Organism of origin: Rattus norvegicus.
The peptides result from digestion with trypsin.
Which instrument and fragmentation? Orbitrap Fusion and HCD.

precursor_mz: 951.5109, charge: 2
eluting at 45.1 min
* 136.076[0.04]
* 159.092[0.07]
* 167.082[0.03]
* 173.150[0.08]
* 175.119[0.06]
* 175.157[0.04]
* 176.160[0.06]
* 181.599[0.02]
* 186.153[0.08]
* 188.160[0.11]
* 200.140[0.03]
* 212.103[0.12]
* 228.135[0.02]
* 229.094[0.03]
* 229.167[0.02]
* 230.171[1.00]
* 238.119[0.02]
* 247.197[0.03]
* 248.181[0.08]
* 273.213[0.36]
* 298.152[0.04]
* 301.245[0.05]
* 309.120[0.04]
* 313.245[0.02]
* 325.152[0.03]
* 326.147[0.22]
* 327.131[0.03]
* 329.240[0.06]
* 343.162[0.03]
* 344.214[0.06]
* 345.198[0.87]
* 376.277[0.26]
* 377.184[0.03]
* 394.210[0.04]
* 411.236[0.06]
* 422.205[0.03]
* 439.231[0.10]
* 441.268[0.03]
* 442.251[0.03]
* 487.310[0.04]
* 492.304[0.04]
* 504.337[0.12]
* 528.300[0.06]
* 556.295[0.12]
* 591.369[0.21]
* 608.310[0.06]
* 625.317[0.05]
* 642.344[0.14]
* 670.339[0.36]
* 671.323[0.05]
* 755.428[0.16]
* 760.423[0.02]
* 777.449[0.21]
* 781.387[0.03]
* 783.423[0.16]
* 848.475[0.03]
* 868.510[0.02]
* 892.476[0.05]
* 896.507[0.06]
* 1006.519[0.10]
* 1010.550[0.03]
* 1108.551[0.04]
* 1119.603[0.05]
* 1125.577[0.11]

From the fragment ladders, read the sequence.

In neutral form, the 2+ precursor at m/z 951.5109 has a mass of 1901.007 Da.

y series, C-terminal end first, starting from the mass of water plus a proton (19.018):
y1 376.277: +357.259 = K(+229.16)
y2 504.337: +128.060 = Q
y3 591.369: +87.032 = S
y4 777.449: +186.080 = W
y5 892.476: +115.027 = D
y6 1006.519: +114.043 = N
y7 1119.603: +113.084 = L/I
Step from the last y ion to MH+: 782.41 = a stretch that the mass alone does not identify

b ions read from the N-terminal end; the starting point is a proton (1.007):
b1 345.198: +344.191 = D with the terminal +229.16
b2 442.251: +97.053 = P
b3 556.295: +114.044 = N
b4 670.339: +114.044 = N
b5 783.423: +113.084 = L/I
b6 896.507: +113.084 = L/I
b7 1010.550: +114.043 = N
b8 1125.577: +115.027 = D

The assignment is (+229.16)-DPNNLLNDWSQK(+229.16), and calculation gives its mass as 1901.005 Da. Telling L from I takes more than these masses.

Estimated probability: 99%
Assignments: [(376.277, "y1"), (504.337, "y2"), (591.369, "y3"), (777.449, "y4"), (892.476, "y5"), (1006.519, "y6"), (1119.603, "y7"), (345.198, "b1"), (442.251, "b2"), (556.295, "b3"), (670.339, "b4"), (783.423, "b5"), (896.507, "b6"), (1010.550, "b7"), (1125.577, "b8"), (487.310, "y2-NH3"), (760.423, "y4-NH3"), (1108.551, "b8-NH3"), (528.300, "a3"), (642.344, "a4"), (755.428, "a5"), (868.510, "a6"), (200.140, "int NL-CO"), (212.103, "int PN"), (228.135, "int NL"), (229.094, "int NN"), (326.147, "int PNN"), (343.162, "int LND"), (439.231, "int PNNL"), (159.092, "immonium W"), (230.171, "tag ion")]